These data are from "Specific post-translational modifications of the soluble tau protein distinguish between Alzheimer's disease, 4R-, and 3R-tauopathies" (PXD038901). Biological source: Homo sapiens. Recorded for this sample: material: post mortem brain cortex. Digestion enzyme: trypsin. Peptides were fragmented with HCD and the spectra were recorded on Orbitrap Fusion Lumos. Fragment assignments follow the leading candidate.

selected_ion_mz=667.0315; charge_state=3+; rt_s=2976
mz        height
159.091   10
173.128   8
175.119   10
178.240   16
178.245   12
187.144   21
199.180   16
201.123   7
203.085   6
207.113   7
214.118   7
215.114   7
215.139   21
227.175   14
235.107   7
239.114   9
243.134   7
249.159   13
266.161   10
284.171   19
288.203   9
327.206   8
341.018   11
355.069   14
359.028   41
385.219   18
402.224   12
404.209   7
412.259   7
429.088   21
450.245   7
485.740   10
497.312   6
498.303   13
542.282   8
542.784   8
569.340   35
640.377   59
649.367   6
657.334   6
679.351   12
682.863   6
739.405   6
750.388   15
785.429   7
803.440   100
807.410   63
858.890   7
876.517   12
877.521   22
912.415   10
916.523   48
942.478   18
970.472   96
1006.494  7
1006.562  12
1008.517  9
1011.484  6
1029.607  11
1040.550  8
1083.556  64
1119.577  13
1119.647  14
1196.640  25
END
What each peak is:
284.171	y2
385.219	y3
498.303	y4
569.340	y5
640.377	y6
803.440	y7
402.224	y7^2+
916.523	y8
1029.607	y9
214.118	b2
450.245	b4
679.351	b6
750.388	b7
807.410	b8
404.209	b8^2+
970.472	b9
485.740	b9^2+
1083.556	b10
542.282	b10^2+
1196.640	b11
266.161	y2-H2O
785.429	y7-H2O
942.478	a9
187.144	LT-CO internal
199.180	LL-CO internal
207.113	YA-CO internal
215.139	LT internal
227.175	LL internal
235.107	YA internal
239.114	HT internal
542.784	b10^2+ M+1
Peptide call: (carb)-GIVHTQAGYLLYAALTHK
Reliability: 80%
Also possible: something unlisted (confidence 20%)
Precursor neutral mass: 1998.073 Da